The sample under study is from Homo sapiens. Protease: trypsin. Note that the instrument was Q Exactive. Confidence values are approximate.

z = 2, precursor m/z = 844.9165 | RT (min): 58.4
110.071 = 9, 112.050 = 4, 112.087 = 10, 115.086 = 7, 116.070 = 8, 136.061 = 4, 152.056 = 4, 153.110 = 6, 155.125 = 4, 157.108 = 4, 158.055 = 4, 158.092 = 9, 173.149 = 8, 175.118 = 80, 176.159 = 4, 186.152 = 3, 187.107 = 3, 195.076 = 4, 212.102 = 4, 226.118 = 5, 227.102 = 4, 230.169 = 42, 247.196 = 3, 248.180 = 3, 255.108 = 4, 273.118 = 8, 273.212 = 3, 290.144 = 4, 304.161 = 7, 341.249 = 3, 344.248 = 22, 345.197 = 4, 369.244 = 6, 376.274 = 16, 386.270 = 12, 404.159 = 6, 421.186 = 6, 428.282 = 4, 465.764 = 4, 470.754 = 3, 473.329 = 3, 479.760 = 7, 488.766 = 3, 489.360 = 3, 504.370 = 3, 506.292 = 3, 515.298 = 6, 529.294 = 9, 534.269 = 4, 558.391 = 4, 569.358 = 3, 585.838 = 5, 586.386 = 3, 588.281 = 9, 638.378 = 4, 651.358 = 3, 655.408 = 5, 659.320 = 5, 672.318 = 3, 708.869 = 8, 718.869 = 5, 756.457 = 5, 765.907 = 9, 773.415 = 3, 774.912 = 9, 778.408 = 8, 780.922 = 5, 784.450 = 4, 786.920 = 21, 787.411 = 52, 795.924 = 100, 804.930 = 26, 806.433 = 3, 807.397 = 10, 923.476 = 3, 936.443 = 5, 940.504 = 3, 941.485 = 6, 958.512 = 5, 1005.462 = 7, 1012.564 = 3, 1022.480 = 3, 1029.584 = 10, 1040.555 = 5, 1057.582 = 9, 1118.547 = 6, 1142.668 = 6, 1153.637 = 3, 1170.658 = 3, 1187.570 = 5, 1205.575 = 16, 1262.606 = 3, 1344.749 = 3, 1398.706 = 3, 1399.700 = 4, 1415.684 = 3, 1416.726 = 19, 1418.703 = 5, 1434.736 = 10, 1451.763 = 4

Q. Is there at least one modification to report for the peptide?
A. Yes. Modification list: a TMT 6/10/11-plex tag on the N-terminus and phosphorylation on S4.

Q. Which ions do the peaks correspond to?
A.
175.12,y1+ +R
290.14,y2+ +D
421.19,y3+ +M
534.27,y4+ +I
807.40,y7+ +SSV
936.44,y8+ +E
386.27,b1+ +[TMT6plex]-R
586.39,b3+ +SL
157.11,y1-H2O+
158.09,y1-NH3+
273.12,y2-NH3+
404.16,y3-NH3+
1005.46,y9-H3PO4+
1118.55,y10-H3PO4+
1205.58,y11-H3PO4+
569.36,b3-NH3+
655.41,b4-H3PO4+
784.45,b5-H3PO4+
958.51,b7-H3PO4+
479.76,b7-H3PO4++
1057.58,b8-H3PO4+
529.29,b8-H3PO4++
1170.66,b9-H3PO4+
585.84,b9-H3PO4++
651.36,b10-H3PO4++
1416.73,b11-H3PO4+
708.87,b11-H3PO4++
558.39,a3+
795.92,prec-H3PO4++
187.11,int. SV
112.09,imm(R-NH3)
230.17,cleaved tag

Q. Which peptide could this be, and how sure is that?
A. [TMT6plex]-RSLS[Phospho]ESSVIMDR (confidence 99%)

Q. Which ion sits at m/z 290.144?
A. mz=290.144; ion=y2+; description=the last 2 residues (DR), charge 1+